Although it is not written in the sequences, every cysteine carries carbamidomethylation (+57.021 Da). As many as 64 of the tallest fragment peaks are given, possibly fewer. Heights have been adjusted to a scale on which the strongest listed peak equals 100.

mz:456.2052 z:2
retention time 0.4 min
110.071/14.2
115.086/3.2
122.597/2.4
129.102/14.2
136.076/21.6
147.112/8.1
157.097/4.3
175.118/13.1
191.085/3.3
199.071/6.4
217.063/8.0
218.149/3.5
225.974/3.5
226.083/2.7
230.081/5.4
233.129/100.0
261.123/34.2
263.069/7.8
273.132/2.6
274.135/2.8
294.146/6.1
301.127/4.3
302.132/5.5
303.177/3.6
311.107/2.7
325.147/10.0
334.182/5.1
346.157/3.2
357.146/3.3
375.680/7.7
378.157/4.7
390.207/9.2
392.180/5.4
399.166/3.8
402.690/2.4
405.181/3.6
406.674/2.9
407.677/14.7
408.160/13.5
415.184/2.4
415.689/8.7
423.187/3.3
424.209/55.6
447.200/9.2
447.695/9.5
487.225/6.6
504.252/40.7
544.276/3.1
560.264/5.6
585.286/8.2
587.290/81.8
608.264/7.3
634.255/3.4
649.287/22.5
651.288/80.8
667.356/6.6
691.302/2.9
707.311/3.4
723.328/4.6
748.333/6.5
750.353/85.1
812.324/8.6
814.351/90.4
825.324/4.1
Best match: PYM[Oxidation]NSQR
How sure: almost certain, 99%
Runners-up: none in contention
Formula: C37H58N12O13S
Calculated mass: 910.3967 Da
Explained intensity: 74%
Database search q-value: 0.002
Assignments: y1+ at 175.12; y2+ at 303.18; y3+ at 390.21; y4+ at 504.25; y5+ at 651.29; y6+ at 814.35; y6++ at 407.68; b2+ at 261.12; b3+ at 408.16; y4-NH3+ at 487.23; y5-CH4SO+ at 587.29; y5-NH3+ at 634.26; y6-CH4SO+ at 750.35; y6-CH4SO++ at 375.68; y6-NH3++ at 399.17; a2+ at 233.13; parent-CH4SO++ at 424.21; parent-H2O++ at 447.20; parent-NH3++ at 447.70; internal YM[Oxidation] at 311.11; Imm-Y at 136.08

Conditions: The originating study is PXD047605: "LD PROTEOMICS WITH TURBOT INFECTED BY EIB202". Biological source: Scophthalmus maximus. Experimental condition: material: liver lipid droplets; time: 48 hours post-injection; treatment: PBS injection (control). Peptides were generated by digestion with trypsin. MS/MS on Q Exactive HF, fragmentation by HCD.